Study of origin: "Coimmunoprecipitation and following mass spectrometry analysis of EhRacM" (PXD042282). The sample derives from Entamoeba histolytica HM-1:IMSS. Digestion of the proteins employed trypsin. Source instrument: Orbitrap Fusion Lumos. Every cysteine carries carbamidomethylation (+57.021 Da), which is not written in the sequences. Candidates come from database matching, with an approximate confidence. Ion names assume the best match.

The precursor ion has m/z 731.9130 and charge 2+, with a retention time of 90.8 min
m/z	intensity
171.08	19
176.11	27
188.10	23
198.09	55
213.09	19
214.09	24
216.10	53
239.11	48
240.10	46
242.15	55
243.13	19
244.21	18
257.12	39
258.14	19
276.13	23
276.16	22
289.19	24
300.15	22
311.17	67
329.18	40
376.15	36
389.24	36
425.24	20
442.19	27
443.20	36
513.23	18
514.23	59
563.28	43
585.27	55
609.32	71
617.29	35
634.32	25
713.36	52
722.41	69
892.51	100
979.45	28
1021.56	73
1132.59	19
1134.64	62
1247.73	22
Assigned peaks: 276.16 y2, 389.24 y3, 609.32 y5, 722.41 y6, 892.51 y8, 1021.56 y9, 1134.64 y10, 1247.73 y11, 216.10 b2, 329.18 b3, 258.14 y2-H2O, 198.09 b2-H2O, 311.17 b3-H2O, 425.24 b4-NH3, 188.10 a2, 243.13 int. LE, 300.15 int. LEG
Top candidate: QSILEGIIGYLEK
Certainty: 99%
Close rivals: -
Modifications: none
Elemental formula: C67H111N15O21
Monoisotopic mass: 1461.8079 Da
Precursor mass error: +2.4 ppm
Cleavages seen: 8 of 12
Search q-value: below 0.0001
Organism: Entamoeba histolytica
Neutral mass: 1461.811 Da